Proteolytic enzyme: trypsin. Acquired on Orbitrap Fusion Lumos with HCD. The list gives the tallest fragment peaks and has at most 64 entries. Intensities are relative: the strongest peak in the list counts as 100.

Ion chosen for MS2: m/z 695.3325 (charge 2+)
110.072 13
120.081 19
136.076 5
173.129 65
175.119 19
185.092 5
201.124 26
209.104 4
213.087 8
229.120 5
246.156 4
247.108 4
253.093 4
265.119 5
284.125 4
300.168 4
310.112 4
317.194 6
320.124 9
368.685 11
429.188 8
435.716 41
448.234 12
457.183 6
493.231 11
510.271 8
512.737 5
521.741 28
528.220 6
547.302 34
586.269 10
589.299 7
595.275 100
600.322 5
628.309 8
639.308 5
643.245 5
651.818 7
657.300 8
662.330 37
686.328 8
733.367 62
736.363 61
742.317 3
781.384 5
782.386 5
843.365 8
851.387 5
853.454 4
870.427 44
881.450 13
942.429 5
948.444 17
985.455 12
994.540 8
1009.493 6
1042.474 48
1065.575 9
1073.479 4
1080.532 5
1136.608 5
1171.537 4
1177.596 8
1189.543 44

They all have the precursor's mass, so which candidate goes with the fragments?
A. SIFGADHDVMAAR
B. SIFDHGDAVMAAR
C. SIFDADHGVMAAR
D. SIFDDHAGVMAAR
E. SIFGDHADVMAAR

Answer: E (SIFGDHADVMAAR).

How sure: 99%
Explained peaks: 110.072 = H immonium, 120.081 = F immonium, 173.129 = a2, 175.119 = y1, 201.124 = b2, 209.104 = int. HA, 246.156 = y2, 253.093 = int. DH, 300.168 = y3-NH3, 310.112 = int. GDH, 317.194 = y3, 320.124 = int. FGD, 435.716 = y8++, 448.234 = y4, 457.183 = int. FGDH, 493.231 = y9++, 512.737 = y10-H2O++, 521.741 = y10++, 547.302 = y5, 586.269 = y11-H2O++, 595.275 = y11++, 651.818 = y12++, 657.300 = b6, 662.330 = y6, 686.328 = p-H2O++, 733.367 = y7, 843.365 = b8, 870.427 = y8, 942.429 = b9, 985.455 = y9, 1042.474 = y10, 1073.479 = b10, 1171.537 = y11-H2O, 1189.543 = y11